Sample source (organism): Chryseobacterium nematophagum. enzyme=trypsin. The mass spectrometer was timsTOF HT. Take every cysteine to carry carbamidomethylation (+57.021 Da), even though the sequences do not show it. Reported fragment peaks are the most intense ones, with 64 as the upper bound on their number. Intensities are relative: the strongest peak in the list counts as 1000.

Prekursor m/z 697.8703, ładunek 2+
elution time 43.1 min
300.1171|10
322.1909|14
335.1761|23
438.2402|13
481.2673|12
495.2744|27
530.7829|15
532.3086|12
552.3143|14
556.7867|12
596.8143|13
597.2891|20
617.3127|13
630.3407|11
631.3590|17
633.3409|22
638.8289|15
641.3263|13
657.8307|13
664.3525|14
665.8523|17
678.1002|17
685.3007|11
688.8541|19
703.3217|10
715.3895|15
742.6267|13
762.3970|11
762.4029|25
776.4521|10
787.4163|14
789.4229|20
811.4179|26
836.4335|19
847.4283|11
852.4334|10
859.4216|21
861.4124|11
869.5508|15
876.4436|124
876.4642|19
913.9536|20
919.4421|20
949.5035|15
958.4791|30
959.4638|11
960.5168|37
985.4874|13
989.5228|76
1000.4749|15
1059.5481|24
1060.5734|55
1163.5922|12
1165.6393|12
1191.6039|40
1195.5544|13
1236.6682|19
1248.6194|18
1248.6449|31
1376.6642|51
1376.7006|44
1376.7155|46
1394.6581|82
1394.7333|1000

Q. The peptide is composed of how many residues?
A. 12 residues long.

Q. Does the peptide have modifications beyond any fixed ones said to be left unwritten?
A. No modifications to list.

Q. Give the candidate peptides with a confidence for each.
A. LRDVFMNIAMGK
Est. probability: 0.99
Other contenders: none found

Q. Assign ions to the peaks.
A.
  335.1761 y3
  495.2744 b8²⁺
  530.7829 b9²⁺
  631.3590 b5
  633.3409 y6
  641.3263 y11²⁺
  762.3970 b6
  859.4216 b7-NH3
  876.4436 b7
  989.5228 b8
  1060.5734 b9
  1191.6039 b10
  1248.6194 b11
  1394.7333 precursor

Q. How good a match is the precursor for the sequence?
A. The computed m/z is 697.8678; the error is therefore +3.6 ppm.

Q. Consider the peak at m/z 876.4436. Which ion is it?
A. m/z 876.4436: b7, the first 7 residues (LRDVFMN), charge 1+.

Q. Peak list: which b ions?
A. b5, b6, b7, b8, b9, b10 and b11.

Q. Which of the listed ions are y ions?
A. y3, y6 and y11.